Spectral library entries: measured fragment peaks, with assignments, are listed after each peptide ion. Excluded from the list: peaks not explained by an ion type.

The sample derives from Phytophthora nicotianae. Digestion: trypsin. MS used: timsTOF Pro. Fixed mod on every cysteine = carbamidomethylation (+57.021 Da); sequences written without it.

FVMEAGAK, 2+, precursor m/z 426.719
219.152(2) "a2"
346.209(9) "y4"
457.242(3) "y5-H2O"
475.256(15) "y5"
588.288(2) "y6-H2O"
606.294(100) "y6"
705.362(45) "y7"
Certainty: confident, 99%